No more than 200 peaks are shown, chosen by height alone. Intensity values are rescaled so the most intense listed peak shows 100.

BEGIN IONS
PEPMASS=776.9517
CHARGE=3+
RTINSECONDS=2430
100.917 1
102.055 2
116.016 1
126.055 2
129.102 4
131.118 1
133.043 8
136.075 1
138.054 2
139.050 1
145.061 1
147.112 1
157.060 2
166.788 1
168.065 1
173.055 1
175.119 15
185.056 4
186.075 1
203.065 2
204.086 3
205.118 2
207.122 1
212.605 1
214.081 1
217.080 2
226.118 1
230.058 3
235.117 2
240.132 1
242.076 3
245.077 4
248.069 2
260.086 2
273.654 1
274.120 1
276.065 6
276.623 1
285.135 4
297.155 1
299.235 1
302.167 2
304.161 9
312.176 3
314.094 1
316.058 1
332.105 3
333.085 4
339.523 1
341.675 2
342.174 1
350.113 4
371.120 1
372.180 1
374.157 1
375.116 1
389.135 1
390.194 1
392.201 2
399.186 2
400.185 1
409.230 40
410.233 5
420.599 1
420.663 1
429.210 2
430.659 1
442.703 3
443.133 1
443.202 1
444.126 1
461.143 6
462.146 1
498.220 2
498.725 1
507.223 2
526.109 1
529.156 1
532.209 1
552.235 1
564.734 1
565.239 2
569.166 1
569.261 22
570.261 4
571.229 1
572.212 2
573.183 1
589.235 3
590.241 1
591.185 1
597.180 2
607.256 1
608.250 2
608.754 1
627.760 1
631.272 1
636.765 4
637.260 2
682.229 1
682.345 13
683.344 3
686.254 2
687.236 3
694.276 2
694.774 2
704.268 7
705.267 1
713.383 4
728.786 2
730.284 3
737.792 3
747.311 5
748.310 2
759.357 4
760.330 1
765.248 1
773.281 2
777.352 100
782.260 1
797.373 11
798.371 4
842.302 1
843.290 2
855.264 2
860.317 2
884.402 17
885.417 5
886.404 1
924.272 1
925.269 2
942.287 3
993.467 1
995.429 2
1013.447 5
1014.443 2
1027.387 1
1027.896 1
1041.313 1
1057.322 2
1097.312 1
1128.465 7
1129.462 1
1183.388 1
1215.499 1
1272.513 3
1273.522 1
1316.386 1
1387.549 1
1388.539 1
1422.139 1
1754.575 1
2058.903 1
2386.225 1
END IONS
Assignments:
| m/z | ion |
|---|---|
| 102.055 | E immonium |
| 133.043 | a1+ |
| 145.061 | internal GS |
| 173.055 | internal DG |
| 175.119 | y1+ |
| 185.056 | internal SD-H2O |
| 203.065 | internal SD |
| 205.118 | y3++ |
| 207.122 | internal PH-CO |
| 217.080 | internal ES |
| 235.117 | internal PH |
| 242.076 | internal SDG-H2O |
| 245.077 | internal DE |
| 248.069 | a2+ |
| 260.086 | internal SDG |
| 274.120 | internal LC[Carbamidomethyl] |
| 276.065 | b2+ |
| 276.623 | y4-NH3++ |
| 285.135 | y4++ |
| 312.176 | y2+ |
| 332.105 | internal SDE |
| 333.085 | b3+ |
| 341.675 | y5++ |
| 342.174 | y5++ isotope |
| 392.201 | y3-NH3+ |
| 399.186 | y6++ |
| 409.230 | y3+ |
| 410.233 | y3+ isotope |
| 429.210 | internal DGQK |
| 442.703 | y7++ |
| 443.133 | b4-H2O+ |
| 443.202 | y7++ isotope |
| 461.143 | b4+ |
| 462.146 | b4+ isotope |
| 498.220 | y8-H2O++ |
| 498.725 | y8-H2O++ isotope |
| 507.223 | y8++ |
| 529.156 | b9++ |
| 552.235 | y4-NH3+ |
| 564.734 | y9++ |
| 565.239 | y9++ isotope |
| 569.261 | y4+ |
| 570.261 | y4+ isotope |
| 571.229 | b5-H2O+ |
| 572.212 | b5-NH3+ |
| 589.235 | b5+ |
| 590.241 | b5+ isotope |
| 608.250 | y10++ |
| 608.754 | y10++ isotope |
| 627.760 | y11-H2O++ |
| 636.765 | y11++ |
| 682.345 | y5+ |
| 683.344 | y5+ isotope |
| 686.254 | b6-H2O+ |
| 687.236 | b6-NH3+ |
| 694.276 | y12++ |
| 694.774 | y12++ isotope |
| 704.268 | b6+ |
| 705.267 | b6+ isotope |
| 728.786 | y13-H2O++ |
| 737.792 | y13++ |
| 797.373 | y6+ |
| 798.371 | y6+ isotope |
| 855.264 | b7+ |
| 884.402 | y7+ |
| 924.272 | b8-H2O+ |
| 925.269 | b8-NH3+ |
| 942.287 | b8+ |
| 995.429 | y8-H2O+ |
| 1013.447 | y8+ |
| 1014.443 | y8+ isotope |
| 1027.387 | y18++ |
| 1027.896 | y18++ isotope |
| 1057.322 | b9+ |
| 1097.312 | b10-NH3+ |
| 1128.465 | y9+ |
| 1129.462 | y9+ isotope |
| 1215.499 | y10+ |
| 1272.513 | y11+ |
| 1273.522 | y11+ isotope |
| 1316.386 | b12+ |
| 1387.549 | y12+ |
Top hit: C[Carbamidomethyl]DGQKDC[Trioxidation]SDGSDESDLC[Carbamidomethyl]PHR
Match confidence: probable
Mods: carbamidomethylation on C1, trioxidation on C7 and carbamidomethylation on C17; Monoisotopic mass: 2327.8325 Da; Precursor mass error: +0.3 ppm; Matched intensity: 58%; Protein: Low-density lipoprotein receptor-related protein 2 (Lrp2, A2ARV4); Species: Mus musculus; Precursor neutral mass: 2327.833 Da; Order not fixed by the main ion series: C1-D2

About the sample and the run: Species: Mus musculus. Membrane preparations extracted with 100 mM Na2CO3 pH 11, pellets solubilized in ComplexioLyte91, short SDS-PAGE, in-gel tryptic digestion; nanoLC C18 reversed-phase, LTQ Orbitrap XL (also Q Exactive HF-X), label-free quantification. The sample: genotype: wild type; material: kidney; extract: integral membrane fraction (carbonate-extracted); time: adult. The proteins had been digested by trypsin.